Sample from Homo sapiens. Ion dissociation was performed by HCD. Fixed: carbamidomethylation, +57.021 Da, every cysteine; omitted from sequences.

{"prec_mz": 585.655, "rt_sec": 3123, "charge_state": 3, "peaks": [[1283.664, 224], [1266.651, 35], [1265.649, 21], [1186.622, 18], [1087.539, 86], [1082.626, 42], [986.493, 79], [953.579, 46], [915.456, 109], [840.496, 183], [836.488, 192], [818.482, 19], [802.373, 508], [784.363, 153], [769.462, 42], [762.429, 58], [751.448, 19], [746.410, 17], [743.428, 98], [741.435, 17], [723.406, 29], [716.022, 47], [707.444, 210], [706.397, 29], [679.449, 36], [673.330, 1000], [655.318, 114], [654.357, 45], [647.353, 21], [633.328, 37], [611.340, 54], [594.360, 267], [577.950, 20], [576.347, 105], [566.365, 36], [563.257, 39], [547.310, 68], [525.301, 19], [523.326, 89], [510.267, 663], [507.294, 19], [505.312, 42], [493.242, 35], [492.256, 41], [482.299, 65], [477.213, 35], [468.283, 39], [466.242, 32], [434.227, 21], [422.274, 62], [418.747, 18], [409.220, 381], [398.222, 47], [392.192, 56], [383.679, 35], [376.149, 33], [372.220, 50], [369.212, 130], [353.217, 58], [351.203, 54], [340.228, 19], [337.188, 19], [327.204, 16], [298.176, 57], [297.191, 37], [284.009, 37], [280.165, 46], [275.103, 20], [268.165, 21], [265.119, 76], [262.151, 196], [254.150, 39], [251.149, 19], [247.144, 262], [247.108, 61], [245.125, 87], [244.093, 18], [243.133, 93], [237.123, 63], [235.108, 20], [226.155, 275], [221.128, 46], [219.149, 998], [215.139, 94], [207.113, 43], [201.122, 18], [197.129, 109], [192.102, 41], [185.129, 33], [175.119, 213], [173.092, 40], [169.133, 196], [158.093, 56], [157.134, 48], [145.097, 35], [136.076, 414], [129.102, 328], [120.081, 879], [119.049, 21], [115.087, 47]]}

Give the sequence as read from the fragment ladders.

The precursor sits at m/z 585.655 with charge 3+, so the neutral mass is 1753.943 Da.

Starting from water plus a proton (19.018), the y series reads from the C-terminus:
y1 175.119: +156.101 = R
y2 262.151: +87.032 = S
y3 409.220: +147.069 = F
y4 510.267: +101.047 = T
y5 673.330: +163.063 = Y
y6 802.373: +129.043 = E
y7 915.456: +113.083 = L/I
y8 986.493: +71.037 = A
y9 1087.539: +101.046 = T
y11 1283.664: +196.125 = maybe P + V; order not shown
Subtract the last y ion from the whole peptide (MH+): 471.29 = residues not identified by this step

b series | from N-terminus | start H+ (1.007):
b2 247.144: +246.137 = maybe F + V; order not shown
b? 769.462: +522.318 = residues not identified by this step
b? 840.496: +71.034 = A
b? 953.579: +113.083 = L/I
b? 1082.626: +129.047 = E

Between the cleavages of b 247.144 and y 1283.664, by the precursor mass: 225.15 = maybe K + P; order not shown

The steps fix [gap 246.137][gap 225.15][gap 196.125]TALEYTFSR, where a mass stands for residues that they leave open. Read L as L or I.

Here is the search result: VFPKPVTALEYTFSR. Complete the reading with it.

Gap 246.137 -> VF (246.137)
Gap 225.15 -> PK (225.148)
Gap 196.125 -> PV (196.121)
The peptide's calculated mass is 1753.940 Da.

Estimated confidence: firm
Peak labels: 673.330 is y5, 219.149 is a2, 120.081 is immonium F, 510.267 is y4, 802.373 is y6, 136.076 is immonium Y, 409.220 is y3, 226.155 is int. PK, 594.360 is int. PKPVTA, 247.144 is b2, 1283.664 is y11, 175.119 is y1, 169.133 is int. PV-CO, 262.151 is y2, 840.496 is b8, 784.363 is y6-H2O, 369.212 is int. PVTA, 655.318 is y5-H2O, 915.456 is y7, 197.129 is int. PV, 215.139 is int. LE-CO, 243.133 is int. LE, 523.326 is int. PKPVT, 245.125 is y2-NH3, 1087.539 is y9, 986.493 is y8, 265.119 is int. YT, 482.299 is int. PVTAL, 237.123 is int. YT-CO, 422.274 is int. PKPV, 247.108 is int. YT-H2O, 298.176 is int. PVT, 392.192 is y3-NH3, 158.093 is y1-NH3, 611.340 is int. PVTALE, 157.134 is int. AL-CO, 280.165 is int. PVT-H2O, 953.579 is b9, 207.113 is int. FS-CO, 769.462 is b7, 1082.626 is b10, 492.256 is y4-H2O, 173.092 is int. TA, 633.328 is y11-H2O^2, 145.097 is int. TA-CO, 493.242 is y4-NH3, 185.129 is int. AL, 1265.649 is y11-H2O, 235.108 is int. FS, 751.448 is b7-H2O, 201.122 is int. VT